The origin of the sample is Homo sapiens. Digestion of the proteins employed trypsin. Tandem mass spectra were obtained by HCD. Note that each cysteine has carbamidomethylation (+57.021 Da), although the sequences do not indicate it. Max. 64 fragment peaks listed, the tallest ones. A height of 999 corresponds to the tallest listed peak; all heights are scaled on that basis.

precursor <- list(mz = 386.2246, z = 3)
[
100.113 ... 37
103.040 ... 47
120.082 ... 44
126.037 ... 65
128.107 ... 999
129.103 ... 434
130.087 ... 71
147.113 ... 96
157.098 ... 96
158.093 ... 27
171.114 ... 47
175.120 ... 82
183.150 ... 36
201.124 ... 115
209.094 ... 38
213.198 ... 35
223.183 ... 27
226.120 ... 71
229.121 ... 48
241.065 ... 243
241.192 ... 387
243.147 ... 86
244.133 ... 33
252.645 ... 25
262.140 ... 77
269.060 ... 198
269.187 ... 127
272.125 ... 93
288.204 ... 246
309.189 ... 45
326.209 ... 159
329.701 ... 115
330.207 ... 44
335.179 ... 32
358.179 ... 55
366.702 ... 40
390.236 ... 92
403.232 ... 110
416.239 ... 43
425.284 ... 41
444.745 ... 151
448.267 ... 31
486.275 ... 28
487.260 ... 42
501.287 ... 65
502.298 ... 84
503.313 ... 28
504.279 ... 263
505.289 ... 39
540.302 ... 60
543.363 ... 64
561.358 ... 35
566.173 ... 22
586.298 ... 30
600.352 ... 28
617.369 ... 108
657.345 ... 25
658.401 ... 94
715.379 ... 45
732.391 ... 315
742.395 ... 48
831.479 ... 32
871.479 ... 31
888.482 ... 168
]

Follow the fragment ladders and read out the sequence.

The precursor at m/z 386.2246 with charge 3+ has a neutral mass of 1155.652 Da.

y ladder (C-terminus first), start = water + proton (19.018):
y1 147.113: +128.095 = K
y2 262.140: +115.027 = D
y3 390.236: +128.096 = K
y4 504.279: +114.043 = N
y5 617.369: +113.090 = L/I
y6 732.391: +115.022 = D
y? 888.482: +156.091 = a mass that would fit R, or G + V
From the end of the y ladder to the whole peptide (MH+): 268.18 = residues left unassigned

b series from the N-terminal end, starting value H+ (1.007):
b? 269.187: +268.180 = residues left unassigned
b? 326.209: +57.022 = G
b? 540.302: +214.093 = a mass that would fit D + V

b 326.209 plus y 732.391 differs from the neutral mass plus two protons by 99.07 = V

Sequence with mass gaps: {268.180}GVDLNKDK. L stands for leucine or isoleucine, which have the same mass.

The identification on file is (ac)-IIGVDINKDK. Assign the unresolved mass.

268.180 Da is (ac)-II, whose residues add up to 268.179.
Peptide mass: 1155.650 Da (calculated).

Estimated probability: 0.99
Ions assigned: 128.107 -> a_1, 129.103 -> y_1-H2O, 130.087 -> y_1-NH3, 147.113 -> y_1, 157.098 -> internal-GV, 171.114 -> internal-IG, 201.124 -> internal-DI-CO, 229.121 -> internal-DI, 241.192 -> a_2, 243.147 -> internal-NK, 244.133 -> y_2-H2O, 252.645 -> y_4 2+, 262.140 -> y_2, 269.187 -> b_2, 272.125 -> internal-GVD, 309.189 -> y_5 2+, 326.209 -> b_3, 366.702 -> y_6 2+, 390.236 -> y_3, 416.239 -> y_7 2+, 444.745 -> y_8 2+, 448.267 -> b_8 2+, 501.287 -> y_9 2+, 504.279 -> y_4, 540.302 -> b_5, 617.369 -> y_5, 732.391 -> y_6, 888.482 -> y_8